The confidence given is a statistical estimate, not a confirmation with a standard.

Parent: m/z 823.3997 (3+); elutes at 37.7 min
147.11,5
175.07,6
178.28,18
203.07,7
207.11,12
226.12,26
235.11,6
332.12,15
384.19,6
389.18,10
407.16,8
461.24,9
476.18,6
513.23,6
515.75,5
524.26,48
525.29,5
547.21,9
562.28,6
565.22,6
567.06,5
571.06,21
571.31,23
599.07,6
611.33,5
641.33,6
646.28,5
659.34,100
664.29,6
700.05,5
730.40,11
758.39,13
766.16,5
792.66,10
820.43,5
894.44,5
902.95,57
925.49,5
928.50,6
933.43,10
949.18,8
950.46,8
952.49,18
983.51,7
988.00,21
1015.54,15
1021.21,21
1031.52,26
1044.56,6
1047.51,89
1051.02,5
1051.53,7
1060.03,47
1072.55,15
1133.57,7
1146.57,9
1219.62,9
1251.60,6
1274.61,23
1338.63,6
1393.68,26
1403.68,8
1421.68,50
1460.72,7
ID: DSFGSAVPRNVSGFPQYPTGQEK
ID confidence: 99%
Mods: none
Calculated monoisotopic mass: 2467.1768 Da
Bonds covered: 15 of 22
Source protein: Transcription factor 20 (TCF20, Q9UGU0)
Protein positions: 711-733
Taxon: Homo sapiens
Precursor neutral mass: 2467.177 Da
Stretches of unproven order: D1-S2, P8-V11, Q16-Y17, G20-E22
Interpreted peaks: 147.11 -> y1 | 461.24 -> y4 | 562.28 -> y5 | 659.34 -> y6 | 950.46 -> y8 | 1047.51 -> y9 | 524.26 -> y9++ | 1251.60 -> y11 | 1338.63 -> y12 | 902.95 -> y16++ | 952.49 -> y17++ | 988.00 -> y18++ | 1031.52 -> y19++ | 1060.03 -> y20++ | 1133.57 -> y21++ | 203.07 -> b2 | 407.16 -> b4 | 565.22 -> b6 | 664.29 -> b7 | 1274.61 -> b13 | 1421.68 -> b14 | 641.33 -> y6-H2O | 933.43 -> y8-NH3 | 515.75 -> y9-NH3++ | 894.44 -> y16-NH3++ | 1051.02 -> y20-H2O++ | 1051.53 -> y20-NH3++ | 332.12 -> b3-H2O | 476.18 -> b5-H2O | 547.21 -> b6-H2O | 646.28 -> b7-H2O | 1403.68 -> b14-H2O | 175.07 -> a2 | 1393.68 -> a14 | 207.11 -> int. SF-CO | 226.12 -> int. PQ | 235.11 -> int. SF | 384.19 -> int. PTGQ | 389.18 -> int. PQY | 513.23 -> int. PTGQE | 611.33 -> int. PRNVSG

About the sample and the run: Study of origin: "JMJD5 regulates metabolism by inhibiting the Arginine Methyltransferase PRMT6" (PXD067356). Organisms in this study: Homo sapiens and Mus musculus. Proteins were cut into peptides with trypsin. The spectra come from Orbitrap Fusion Lumos, and fragmentation was by HCD.